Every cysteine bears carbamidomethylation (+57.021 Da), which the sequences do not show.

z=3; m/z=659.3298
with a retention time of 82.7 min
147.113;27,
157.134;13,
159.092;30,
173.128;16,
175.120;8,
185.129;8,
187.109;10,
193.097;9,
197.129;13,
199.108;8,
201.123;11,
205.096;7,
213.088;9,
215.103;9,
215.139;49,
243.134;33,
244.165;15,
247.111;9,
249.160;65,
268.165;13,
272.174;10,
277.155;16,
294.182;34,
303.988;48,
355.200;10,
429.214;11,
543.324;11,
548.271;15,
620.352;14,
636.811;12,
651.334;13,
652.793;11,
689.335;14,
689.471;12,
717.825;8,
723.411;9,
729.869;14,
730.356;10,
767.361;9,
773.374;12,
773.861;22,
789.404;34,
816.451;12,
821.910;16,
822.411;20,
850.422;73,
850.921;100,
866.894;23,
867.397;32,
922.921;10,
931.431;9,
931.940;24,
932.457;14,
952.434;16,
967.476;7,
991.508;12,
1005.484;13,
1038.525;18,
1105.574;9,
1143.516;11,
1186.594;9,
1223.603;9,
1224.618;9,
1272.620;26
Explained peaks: 147.113 = y1; 249.160 = a2; 277.155 = b2; 548.271 = y15+++; 636.811 = y11++; 723.411 = y6; 729.869 = y13++; 773.374 = y14++; 821.910 = y15++; 822.411 = y15++ M+1; 850.422 = y16++; 850.921 = y16++ M+1; 931.940 = y17++; 967.476 = y8; 991.508 = b10-H2O; 1038.525 = y9; 1272.620 = y11
Leading candidate: LYGPSSVSFAEDFVRSSK
Probability: 0.99
Modified residues: none; Formula: C89H134N22O29; Error: -0.6 ppm; Bonds covered: 10 of 17; From protein: Serpin H1 (SERPINH1, Q2KJH6); Location: 134-151; Species: Bos taurus; Precursor neutral mass: 1974.968 Da; Stretches of unproven order: S6-V7, S8-F9, E11-D12, F13-S17

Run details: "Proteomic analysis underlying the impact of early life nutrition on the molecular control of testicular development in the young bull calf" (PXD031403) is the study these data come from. Sample: Bos taurus. Enzyme: trypsin. Mass spectrometer Q Exactive, fragmentation HCD.